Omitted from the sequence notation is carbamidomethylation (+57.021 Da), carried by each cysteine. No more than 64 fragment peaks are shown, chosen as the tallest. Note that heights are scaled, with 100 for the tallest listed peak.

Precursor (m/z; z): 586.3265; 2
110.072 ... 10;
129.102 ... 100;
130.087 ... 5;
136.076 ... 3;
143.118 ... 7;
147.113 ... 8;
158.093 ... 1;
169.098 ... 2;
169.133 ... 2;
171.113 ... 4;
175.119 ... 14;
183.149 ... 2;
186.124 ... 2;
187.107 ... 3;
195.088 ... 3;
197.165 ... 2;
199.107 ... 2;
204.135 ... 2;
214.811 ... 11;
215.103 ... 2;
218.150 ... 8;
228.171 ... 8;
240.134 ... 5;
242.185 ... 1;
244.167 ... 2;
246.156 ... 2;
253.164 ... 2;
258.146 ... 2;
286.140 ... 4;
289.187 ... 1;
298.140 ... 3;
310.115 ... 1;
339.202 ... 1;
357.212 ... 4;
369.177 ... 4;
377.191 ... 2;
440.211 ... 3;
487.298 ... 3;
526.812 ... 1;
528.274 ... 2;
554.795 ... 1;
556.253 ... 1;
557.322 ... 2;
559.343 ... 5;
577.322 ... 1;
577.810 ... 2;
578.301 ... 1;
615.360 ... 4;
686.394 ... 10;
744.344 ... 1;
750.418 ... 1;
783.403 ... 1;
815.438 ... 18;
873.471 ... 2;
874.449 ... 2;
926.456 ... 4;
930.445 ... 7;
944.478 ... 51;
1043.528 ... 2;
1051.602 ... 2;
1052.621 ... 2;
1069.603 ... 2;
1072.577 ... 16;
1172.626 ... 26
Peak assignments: 944.478 (y8) | 815.438 (y7) | 1072.577 (y9) | 175.119 (y1) | 686.394 (y6) | 228.171 (b2) | 357.212 (b3) | 615.360 (y5) | 487.298 (y4) | 528.274 (y9-NH3²⁺) | 246.156 (y2) | 577.810 (precursor-NH3²⁺) | 158.093 (y1-NH3) | 577.322 (precursor-H2O²⁺) | 339.202 (b3-H2O)
Peptide matches:
- VKEEAQQLAR, 0.99
Modifications: none; Calculated mass: 1170.6357 Da; Explained intensity: 34%; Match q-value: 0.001; Taxon: Brachypodium distachyon; Residues whose order the peaks leave open: Q7-L8

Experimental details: The sample analysed here came from Brachypodium distachyon. The sample: material: leaf; health: healthy; extract: co-immunoprecipitation eluate, in-gel trypsin digest. The digestion used trypsin. Instrument | Q Exactive HF. Charge deconvolution was applied to those fragments whose charge was readable.